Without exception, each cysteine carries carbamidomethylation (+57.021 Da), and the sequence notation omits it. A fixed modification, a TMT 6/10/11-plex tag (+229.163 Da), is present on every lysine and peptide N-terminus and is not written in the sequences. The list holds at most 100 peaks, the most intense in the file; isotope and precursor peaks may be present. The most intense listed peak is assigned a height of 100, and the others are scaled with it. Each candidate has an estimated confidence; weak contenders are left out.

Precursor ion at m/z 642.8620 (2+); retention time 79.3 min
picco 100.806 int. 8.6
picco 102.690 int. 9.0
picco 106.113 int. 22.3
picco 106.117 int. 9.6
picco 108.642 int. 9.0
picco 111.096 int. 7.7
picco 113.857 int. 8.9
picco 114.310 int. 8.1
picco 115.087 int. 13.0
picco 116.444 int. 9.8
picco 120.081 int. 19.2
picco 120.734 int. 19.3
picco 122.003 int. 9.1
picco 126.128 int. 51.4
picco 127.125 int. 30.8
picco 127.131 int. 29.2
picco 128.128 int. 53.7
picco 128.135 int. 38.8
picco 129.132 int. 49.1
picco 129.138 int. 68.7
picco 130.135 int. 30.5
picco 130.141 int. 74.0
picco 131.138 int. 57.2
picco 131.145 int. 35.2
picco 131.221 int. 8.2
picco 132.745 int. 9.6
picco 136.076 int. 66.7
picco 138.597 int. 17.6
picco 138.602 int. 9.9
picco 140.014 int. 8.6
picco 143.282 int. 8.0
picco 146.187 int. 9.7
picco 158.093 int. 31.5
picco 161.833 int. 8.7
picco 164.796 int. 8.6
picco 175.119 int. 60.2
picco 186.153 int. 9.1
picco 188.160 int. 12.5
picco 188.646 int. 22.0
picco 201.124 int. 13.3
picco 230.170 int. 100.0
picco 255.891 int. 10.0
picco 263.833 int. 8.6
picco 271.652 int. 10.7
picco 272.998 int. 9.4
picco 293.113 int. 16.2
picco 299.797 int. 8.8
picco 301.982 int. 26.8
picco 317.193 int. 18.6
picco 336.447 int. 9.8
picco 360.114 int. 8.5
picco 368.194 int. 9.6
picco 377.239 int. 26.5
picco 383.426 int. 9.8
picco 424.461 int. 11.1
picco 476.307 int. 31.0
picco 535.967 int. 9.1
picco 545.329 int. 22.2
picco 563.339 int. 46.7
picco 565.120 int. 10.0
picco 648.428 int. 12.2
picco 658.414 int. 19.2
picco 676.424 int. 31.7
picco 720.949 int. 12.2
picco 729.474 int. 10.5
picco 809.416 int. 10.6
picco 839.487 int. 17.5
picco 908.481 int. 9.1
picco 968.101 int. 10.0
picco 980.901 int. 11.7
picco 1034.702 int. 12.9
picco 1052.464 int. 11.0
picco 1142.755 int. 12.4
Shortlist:
1) FVSLYEAAR - firm, 99%
Modified residues: only the fixed ones
Molecular formula: C57[13C]4H94N13[15N]O16
Theoretical neutral mass: 1283.7077 Da
Bonds covered: 7 of 8
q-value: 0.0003
Source protein: DNA-binding protein K10 (fs(1)K10, P13468)
Organism: Drosophila melanogaster
Neutral mass: 1283.709 Da
Residues the ladder does not order: none
Ions assigned:
230.17	cleaved tag
130.14	reporter
129.14	reporter
136.08	imm. Y
175.12	y1
131.14	reporter
128.13	reporter
126.13	reporter
129.13	reporter
563.34	b3
128.14	reporter
131.15	reporter
676.42	b4
158.09	y1-NH3
476.31	b2
127.13	reporter
130.14	reporter
127.13	reporter
377.24	b1
545.33	b3-H2O
120.08	imm. F
658.41	b4-H2O
317.19	y3
839.49	b5
648.43	a4
809.42	y7
908.48	y8

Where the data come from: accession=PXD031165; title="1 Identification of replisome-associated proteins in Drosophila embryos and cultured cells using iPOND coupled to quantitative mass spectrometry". Source species: Drosophila melanogaster. Sample conditions: material: whole embryos; time: 3-5 h after egg laying (post-MZT); extract: iPOND streptavidin pull-down of EdU-labelled nascent chromatin; multiplexed conditions: EdU pulse and thymidine chase replicates. Proteolysis: trypsin. Ion dissociation was performed by HCD.